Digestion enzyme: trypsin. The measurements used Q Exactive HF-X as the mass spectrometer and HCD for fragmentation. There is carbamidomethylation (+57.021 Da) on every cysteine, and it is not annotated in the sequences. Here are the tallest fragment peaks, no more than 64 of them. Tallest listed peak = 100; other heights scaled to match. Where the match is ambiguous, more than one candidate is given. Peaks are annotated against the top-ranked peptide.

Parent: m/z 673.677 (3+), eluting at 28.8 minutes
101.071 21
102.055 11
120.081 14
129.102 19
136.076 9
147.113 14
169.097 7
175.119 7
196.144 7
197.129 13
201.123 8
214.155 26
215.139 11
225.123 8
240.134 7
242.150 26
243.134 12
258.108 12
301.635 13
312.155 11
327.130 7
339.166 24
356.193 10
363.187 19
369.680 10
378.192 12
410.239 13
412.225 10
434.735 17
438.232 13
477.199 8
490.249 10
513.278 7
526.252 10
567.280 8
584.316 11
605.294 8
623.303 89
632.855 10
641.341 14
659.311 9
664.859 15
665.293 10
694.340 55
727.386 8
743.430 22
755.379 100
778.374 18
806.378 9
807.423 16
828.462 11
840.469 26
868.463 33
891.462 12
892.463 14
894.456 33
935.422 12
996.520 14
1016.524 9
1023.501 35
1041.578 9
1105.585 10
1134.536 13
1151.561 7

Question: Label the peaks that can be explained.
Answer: y1+ at 147.113; y3+ at 363.187; y4+ at 526.252; y5+ at 623.303; y5++ at 312.155; y6+ at 694.340; y7+ at 807.423; y8+ at 894.456; y9+ at 1023.501; y10+ at 1151.561; b4+ at 513.278; b5+ at 584.316; b6+ at 641.341; b7+ at 755.379; b7++ at 378.192; b8+ at 868.463; b8++ at 434.735; b9+ at 996.520; y1-H2O+ at 129.102; y5-H2O+ at 605.294; y10-NH3+ at 1134.536; b7-NH3++ at 369.680; b9-NH3++ at 490.249; a7+ at 727.386; a8+ at 840.469; int(AP) at 169.097; int(SL) at 201.123; int(LQ-CO) at 214.155; int(LQ) at 242.150; int(QE) at 258.108; int(NLQ) at 356.193; int(PYSE) at 477.199; imm. Q at 101.071; imm. E at 102.055; imm. Y at 136.076

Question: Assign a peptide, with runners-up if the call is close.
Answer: IRENAGNLQESLAPYSEK
Confidence in the match: 99%

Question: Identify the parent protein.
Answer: Apolipoprotein A-IV (apoa4.L, Q5XHD2), residues 168 to 185; it is shared, with other genes numbering 1.

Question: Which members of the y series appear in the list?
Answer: y1, y3, y4, y5, y6, y7, y8, y9 and y10.

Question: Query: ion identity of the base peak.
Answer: It is b7+ at m/z 755.379: the first 7 residues (IRENAGN), charge 1+.